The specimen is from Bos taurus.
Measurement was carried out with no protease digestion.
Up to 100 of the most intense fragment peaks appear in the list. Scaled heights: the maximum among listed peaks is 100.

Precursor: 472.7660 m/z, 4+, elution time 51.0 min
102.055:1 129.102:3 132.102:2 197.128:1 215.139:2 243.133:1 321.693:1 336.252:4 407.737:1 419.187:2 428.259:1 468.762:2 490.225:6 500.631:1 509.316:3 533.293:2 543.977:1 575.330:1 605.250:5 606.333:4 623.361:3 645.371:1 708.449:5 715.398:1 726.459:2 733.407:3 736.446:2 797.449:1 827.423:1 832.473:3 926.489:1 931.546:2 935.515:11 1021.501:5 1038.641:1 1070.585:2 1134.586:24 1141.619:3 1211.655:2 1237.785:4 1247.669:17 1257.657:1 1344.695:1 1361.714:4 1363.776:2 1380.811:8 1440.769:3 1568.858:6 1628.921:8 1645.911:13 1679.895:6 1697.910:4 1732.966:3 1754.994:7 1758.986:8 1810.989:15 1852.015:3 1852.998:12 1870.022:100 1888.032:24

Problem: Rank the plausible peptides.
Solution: EIRKNILRFLDAERD
Certainty: high

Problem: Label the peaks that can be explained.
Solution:
| m/z | ion |
|---|---|
| 102.055 | a1 |
| 215.139 | a2 |
| 243.133 | b2 |
| 419.187 | y3 |
| 490.225 | y4 |
| 509.316 | b4-H2O |
| 605.250 | y5 |
| 623.361 | b5-H2O |
| 736.446 | b6-H2O |
| 1021.501 | y8 |
| 1134.586 | y9 |
| 1247.669 | y10 |
| 1344.695 | y11-NH3 |
| 1361.714 | y11 |
| 1380.811 | b11-H2O |
| 1645.911 | y13 |
| 1754.994 | b14 |
| 1758.986 | y14 |
| 1888.032 | prec |